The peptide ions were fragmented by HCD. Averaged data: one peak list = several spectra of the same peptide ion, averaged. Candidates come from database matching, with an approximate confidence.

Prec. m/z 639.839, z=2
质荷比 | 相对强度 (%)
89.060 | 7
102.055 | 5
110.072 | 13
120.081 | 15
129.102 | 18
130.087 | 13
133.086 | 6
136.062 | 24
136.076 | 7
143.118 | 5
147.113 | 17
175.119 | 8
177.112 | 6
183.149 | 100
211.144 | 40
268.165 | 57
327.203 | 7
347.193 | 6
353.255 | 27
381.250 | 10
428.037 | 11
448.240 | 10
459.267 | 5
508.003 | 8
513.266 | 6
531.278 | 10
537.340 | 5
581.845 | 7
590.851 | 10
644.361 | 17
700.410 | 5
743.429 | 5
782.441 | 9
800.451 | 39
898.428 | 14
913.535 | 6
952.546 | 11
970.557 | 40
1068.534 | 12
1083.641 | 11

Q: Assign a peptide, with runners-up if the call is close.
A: PLGIGVLT[Phospho]TAEK (probable); else PLGIGVLTT[Phospho]AEK (outside chance)
The doubt is over which residue is modified.

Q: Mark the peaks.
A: 102.055: immonium E; 129.102: y1-H2O; 130.087: y1-NH3; 147.113: y1; 183.149: a2; 211.144: b2; 268.165: b3; 327.203: internal GIGV; 347.193: y3; 353.255: a4; 381.250: b4; 448.240: y4; 531.278: y5-H3PO4; 537.340: b6; 590.851: precursor-H3PO4²⁺; 644.361: y6-H3PO4; 743.429: y7-H3PO4; 800.451: y8-H3PO4; 898.428: y8; 913.535: y9-H3PO4; 970.557: y10-H3PO4; 1068.534: y10; 1083.641: y11-H3PO4

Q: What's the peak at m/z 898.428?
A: m/z 898.428 corresponds to y8, i.e. the last 8 residues (GVLTTAEK), charge 1+.

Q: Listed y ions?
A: y1, y3, y4, y8 and y10.

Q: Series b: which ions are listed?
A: b2, b3, b4 and b6.